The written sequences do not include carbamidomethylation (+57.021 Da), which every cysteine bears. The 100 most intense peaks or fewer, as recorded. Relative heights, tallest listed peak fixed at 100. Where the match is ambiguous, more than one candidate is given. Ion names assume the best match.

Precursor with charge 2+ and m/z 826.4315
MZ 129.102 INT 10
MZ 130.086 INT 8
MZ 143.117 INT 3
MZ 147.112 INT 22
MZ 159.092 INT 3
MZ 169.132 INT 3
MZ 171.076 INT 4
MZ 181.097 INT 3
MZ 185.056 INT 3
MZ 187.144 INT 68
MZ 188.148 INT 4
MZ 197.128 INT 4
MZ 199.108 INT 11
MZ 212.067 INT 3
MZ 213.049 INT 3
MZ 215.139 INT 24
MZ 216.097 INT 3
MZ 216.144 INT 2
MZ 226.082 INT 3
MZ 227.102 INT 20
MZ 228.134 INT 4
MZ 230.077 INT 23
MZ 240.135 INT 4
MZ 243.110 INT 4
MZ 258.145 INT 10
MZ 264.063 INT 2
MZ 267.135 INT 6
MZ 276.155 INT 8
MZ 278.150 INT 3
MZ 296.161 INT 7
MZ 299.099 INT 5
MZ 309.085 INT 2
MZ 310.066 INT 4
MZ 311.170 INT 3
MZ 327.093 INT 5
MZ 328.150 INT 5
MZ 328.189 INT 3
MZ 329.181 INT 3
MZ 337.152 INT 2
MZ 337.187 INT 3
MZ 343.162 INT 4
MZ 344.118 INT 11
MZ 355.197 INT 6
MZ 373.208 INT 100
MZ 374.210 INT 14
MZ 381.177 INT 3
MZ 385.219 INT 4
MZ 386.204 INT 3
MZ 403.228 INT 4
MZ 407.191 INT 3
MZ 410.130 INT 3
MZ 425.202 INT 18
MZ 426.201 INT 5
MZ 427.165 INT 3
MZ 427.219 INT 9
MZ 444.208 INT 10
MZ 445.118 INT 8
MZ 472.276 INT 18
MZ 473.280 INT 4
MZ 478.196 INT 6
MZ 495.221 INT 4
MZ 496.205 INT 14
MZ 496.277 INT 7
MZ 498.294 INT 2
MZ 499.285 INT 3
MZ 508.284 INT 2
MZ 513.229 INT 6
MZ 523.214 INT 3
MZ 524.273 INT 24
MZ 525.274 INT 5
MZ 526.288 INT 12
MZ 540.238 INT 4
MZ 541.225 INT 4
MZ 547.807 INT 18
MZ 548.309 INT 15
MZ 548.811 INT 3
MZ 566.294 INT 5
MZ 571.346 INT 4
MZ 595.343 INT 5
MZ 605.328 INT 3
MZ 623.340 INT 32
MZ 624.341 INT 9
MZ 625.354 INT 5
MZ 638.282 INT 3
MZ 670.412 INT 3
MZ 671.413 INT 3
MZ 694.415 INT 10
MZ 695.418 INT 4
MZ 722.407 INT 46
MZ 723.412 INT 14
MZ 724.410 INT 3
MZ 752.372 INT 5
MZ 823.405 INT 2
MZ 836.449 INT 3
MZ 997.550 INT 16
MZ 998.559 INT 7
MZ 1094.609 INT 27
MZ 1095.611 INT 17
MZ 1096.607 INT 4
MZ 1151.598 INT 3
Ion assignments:
ion	m/z
y1	147.112
y2	276.155
y3	373.208
y4	472.276
y5	571.346
y6	670.412
y9	997.550
y9^2+	499.285
y10	1094.609
y10^2+	547.807
b2	215.139
b3	329.181
b4	444.208
y1-H2O	129.102
y1-NH3	130.086
y2-H2O	258.145
y3-H2O	355.197
b2-H2O	197.128
b3-H2O	311.170
b4-H2O	426.201
b5-H2O	540.238
b5-NH3	541.225
b6-NH3	638.282
a2	187.144
internal PT-H2O	181.097
internal PT	199.108
internal PE	227.102
internal LN	228.134
internal ND	230.077
internal PPT-H2O	278.150
internal PPT	296.161
internal PTE	328.150
internal EVV	328.189
internal LND	343.162
internal NDN	344.118
internal PPTE	425.202
internal PTEV	427.219
internal PPTEV	524.273
internal PTEVV	526.288
internal PPTEVV	623.340
internal PTEVVV	625.354
a2 M+1	188.148
b2 M+1	216.144
y3 M+1	374.210
y4 M+1	473.280
internal PPTEV M+1	525.274
y10^2+ M+1	548.309
y10^2+ M+2	548.811
internal PPTEVV M+1	624.341
y9 M+1	998.559
y10 M+1	1095.611
y10 M+2	1096.607
Top candidate: TLNDNPPTEVVVPEK
Estimated confidence: near certain
PTMs: none; Chemical formula: C72H118N18O26; Monoisotopic mass: 1650.8465 Da; Error: +1.2 ppm; Matched intensity: 73%; Bonds covered: 11 of 14; Measured neutral mass: 1650.848 Da; Order not shown by the fragments: T1-L2, P7-E9

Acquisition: The peptides come from proteins digested with trypsin. Instrument and fragmentation method: Q Exactive, HCD.